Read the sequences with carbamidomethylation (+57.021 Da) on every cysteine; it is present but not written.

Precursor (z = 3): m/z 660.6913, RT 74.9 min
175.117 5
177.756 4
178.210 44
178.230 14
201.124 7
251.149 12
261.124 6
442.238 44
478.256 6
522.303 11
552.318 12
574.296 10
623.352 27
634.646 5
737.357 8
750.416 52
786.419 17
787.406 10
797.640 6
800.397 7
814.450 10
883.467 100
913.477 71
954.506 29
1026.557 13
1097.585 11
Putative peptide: LHVTALDYLAPYAK(gg)YK - probable
Calculated monoisotopic mass: 1979.0516 Da
Matched intensity: 77%
Cleavages seen: 9 of 15
Protein match: 60S ribosome subunit biogenesis protein NIP7 homolog (NIP7, Q9Y221)
Position in protein: 81-96
Neutral mass: 1979.052 Da
Residues the ladder does not order: L1-H2, V3-A5, L6-D7, K14-K16
Labelled peaks: 552.318 [y3]; 623.352 [y4]; 786.419 [y5]; 883.467 [y6]; 442.238 [y6 2+]; 954.506 [y7]; 251.149 [b2]; 522.303 [b5]; 750.416 [b7]; 913.477 [b8]; 1026.557 [b9]; 201.124 [internal-VT]; 261.124 [internal-PY]; 574.296 [internal-PYAK(gg)]; 737.357 [internal-PYAK(gg)Y]

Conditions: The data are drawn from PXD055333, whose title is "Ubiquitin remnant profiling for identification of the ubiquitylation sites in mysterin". Sample organism: Homo sapiens. Sample conditions: strain: HEK293T; material: cells; genotype: mysterin RING finger mutant (H4014N) overexpression; extract: K-ε-GG ubiquitin remnant peptide enrichment. For digestion, trypsin was used. Instrument: Orbitrap Fusion Lumos; fragmentation: HCD.